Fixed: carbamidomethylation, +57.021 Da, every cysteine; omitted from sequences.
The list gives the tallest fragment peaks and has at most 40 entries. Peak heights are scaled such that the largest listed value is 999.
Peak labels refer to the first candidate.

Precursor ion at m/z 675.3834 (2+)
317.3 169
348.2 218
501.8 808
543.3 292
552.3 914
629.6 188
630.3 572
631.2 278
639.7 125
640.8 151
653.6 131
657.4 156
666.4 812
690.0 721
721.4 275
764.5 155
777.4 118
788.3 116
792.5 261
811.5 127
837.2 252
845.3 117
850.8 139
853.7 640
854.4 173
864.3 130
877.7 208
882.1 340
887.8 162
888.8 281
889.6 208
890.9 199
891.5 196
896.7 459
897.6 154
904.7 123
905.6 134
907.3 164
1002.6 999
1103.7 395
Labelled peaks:
* 721.4 = y6
* 792.5 = y7
* 905.6 = y8
* 1002.6 = y9
* 501.8 = y9^2
* 1103.7 = y10
* 552.3 = y10^2
* 348.2 = b3
* 666.4 = parent-18^2
Assignment: FVTPLAFQAISR
Reliability: confident, 99%
Monoisotopic mass: 1348.7503 Da
Intensity explained: 40%
Bond coverage: 5 of 11
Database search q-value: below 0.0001
Residues the ladder does not order: F1-V2, F7-R12

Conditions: The sample was prepared from Staphylococcus aureus subsp. aureus str. Newman. Protease for the digest: trypsin. The fragmentation method was CID. Fragment tolerance: 0.5 m/z.